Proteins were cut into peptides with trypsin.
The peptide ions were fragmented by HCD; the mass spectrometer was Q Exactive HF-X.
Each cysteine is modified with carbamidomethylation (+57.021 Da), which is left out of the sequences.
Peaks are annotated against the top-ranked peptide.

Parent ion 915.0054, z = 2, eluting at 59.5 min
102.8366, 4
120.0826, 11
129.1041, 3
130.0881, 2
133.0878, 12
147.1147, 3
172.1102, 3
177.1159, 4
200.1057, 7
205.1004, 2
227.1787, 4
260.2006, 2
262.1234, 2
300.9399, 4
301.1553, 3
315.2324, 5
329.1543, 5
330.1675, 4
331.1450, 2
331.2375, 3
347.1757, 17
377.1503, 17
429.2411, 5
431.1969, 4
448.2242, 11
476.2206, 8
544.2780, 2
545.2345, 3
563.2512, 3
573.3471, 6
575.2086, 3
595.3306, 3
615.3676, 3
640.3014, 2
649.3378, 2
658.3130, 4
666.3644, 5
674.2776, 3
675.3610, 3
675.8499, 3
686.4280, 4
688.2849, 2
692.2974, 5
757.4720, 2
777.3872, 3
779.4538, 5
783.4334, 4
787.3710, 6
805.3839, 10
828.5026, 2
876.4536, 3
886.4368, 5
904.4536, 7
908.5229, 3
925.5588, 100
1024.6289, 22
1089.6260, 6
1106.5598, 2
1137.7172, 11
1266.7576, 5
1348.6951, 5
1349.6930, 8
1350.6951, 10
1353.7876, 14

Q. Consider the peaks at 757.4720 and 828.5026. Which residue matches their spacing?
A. The gap amounts to 71.0306; the matching residue is alanine (A) at residue mass 71.0371.

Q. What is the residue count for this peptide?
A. 18 residues in total.

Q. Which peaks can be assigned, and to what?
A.
* 147.1147 = y1+
* 260.2006 = y2+
* 331.2375 = y3+
* 573.3471 = y5+
* 686.4280 = y6+
* 757.4720 = y7+
* 828.5026 = y8+
* 925.5588 = y9+
* 1024.6289 = y10+
* 1137.7172 = y11+
* 1266.7576 = y12+
* 1353.7876 = y13+
* 205.1004 = b2+
* 262.1234 = b3+
* 377.1503 = b4+
* 476.2206 = b5+
* 563.2512 = b6+
* 692.2974 = b7+
* 805.3839 = b8+
* 904.4536 = b9+
* 129.1041 = y1-H2O+
* 130.0881 = y1-NH3+
* 787.3710 = b8-H2O+
* 886.4368 = b9-H2O+
* 448.2242 = a5+
* 777.3872 = a8+
* 876.4536 = a9+
* 172.1102 = internal QA-CO
* 200.1057 = internal QA
* 330.1675 = internal SEL
* 429.2411 = internal VSEL
* 595.3306 = internal PAAINQ
* 120.0826 = imm. F

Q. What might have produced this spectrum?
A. FGGDVSELVPAAINQAIK
Probability: 99%

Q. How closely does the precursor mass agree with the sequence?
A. Using the theoretical m/z of 914.9938, one obtains an error of +12.7 ppm.

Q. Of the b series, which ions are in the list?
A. b2, b3, b4, b5, b6, b7, b8 and b9.

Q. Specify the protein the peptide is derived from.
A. Phosphopantetheine adenylyltransferase (coaD, A0A7Z8G4T3, Carnobacterium divergens), residues 139 to 156.

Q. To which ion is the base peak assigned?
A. The peak at m/z 925.5588 is y9+: the last 9 residues (PAAINQAIK), charge 1+.